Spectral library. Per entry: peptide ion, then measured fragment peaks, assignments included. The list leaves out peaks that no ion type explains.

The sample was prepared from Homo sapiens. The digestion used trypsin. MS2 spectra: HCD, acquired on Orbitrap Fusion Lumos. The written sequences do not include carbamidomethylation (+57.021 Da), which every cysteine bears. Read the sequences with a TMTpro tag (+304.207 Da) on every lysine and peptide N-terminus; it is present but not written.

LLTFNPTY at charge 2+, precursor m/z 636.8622
120.0808 40 imm F
136.0758 11 imm Y
171.1126 53 int. PT-CO
181.0969 6 int. PT-H2O
182.0809 5 y1
199.1074 31 int. PT
212.1027 5 int. NP
262.1185 10 int. FN
265.1179 7 y2-H2O
283.1285 31 y2
305.2140 10 intact tag
362.1705 15 y3-H2O
363.1664 3 int. TFN
380.1812 45 y3
390.3037 12 a1
418.2984 63 b1
503.3879 7 a2
531.3826 71 b2
604.4352 7 a3
614.4196 37 b3-H2O
632.4298 96 b3
751.5032 21 a4
761.4874 23 b4-H2O
779.4979 59 b4
865.5457 20 a5
875.5301 3 b5-H2O
876.5126 6 b5-NH3
893.5404 100 b5
Estimated confidence: 0.99

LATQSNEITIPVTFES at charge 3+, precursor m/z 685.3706
120.0807 100 imm F
169.1332 37 int. PV-CO
187.1437 8 int. IT-CO
197.1280 25 int. PV
215.1385 11 int. IT
217.0815 61 y2-H2O
221.1280 51 int. TF-CO
226.0818 14 int. NE-H2O
244.0925 18 int. NE
249.1230 28 int. TF
277.1177 25 int. FE
280.1651 56 int. PVT-H2O
298.1756 36 int. PVT
305.2139 20 intact tag
331.1242 13 int. SNE
364.1495 12 y3-H2O
378.1646 10 int. TFE
390.3037 9 a1
418.2982 52 b1
445.2443 11 int. PVTF
465.1976 10 y4-H2O
489.3354 75 b2
572.3724 26 b3-H2O
574.2865 12 int. PVTFE
590.3831 48 b3
661.3188 16 y6-H2O
679.3289 24 y6
700.4326 8 b4-H2O
718.4415 63 b4
787.4639 19 b5-H2O
805.4733 41 b5
919.5157 24 b6
1031.5338 9 b7-NH3
1048.5582 51 b7
1161.6447 13 b8
1244.6792 27 b9-H2O
1262.6897 14 b9
1357.7635 8 b10-H2O
Estimated confidence: 0.99

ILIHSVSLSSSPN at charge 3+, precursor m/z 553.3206
110.0714 19 imm H
157.0972 3 int. SP-CO
173.1284 2 int. SL-CO
185.0921 2 int. SP
201.1233 2 int. SL
207.0876 2 int. HS-H2O
212.1028 2 y2-H2O
213.0868 22 y2-NH3
225.0979 3 int. HS
230.1133 100 y2
256.1290 2 int. SVS-H2O
274.1398 2 int. SVS
317.1453 4 y3
390.3037 2 a1
391.2664 35 b4²⁺
411.1975 1 int. HSVS
418.2986 7 b1
425.7770 38 b5-H2O²⁺
434.7823 53 b5²⁺
475.3114 29 b6-H2O²⁺
484.3166 13 b6²⁺
518.8273 57 b7-H2O²⁺
527.8325 40 b7²⁺
531.3824 17 b2
575.3690 15 b8-H2O²⁺
584.3745 4 b8²⁺
616.4713 3 a3
618.8850 12 b9-H2O²⁺
627.8906 5 b9²⁺
644.4665 44 b3
662.4019 2 b10-H2O²⁺
705.9175 1 b11-H2O²⁺
753.5304 3 a4
781.5247 7 b4
868.5568 3 b5
1054.6582 1 b7
Estimated confidence: 0.99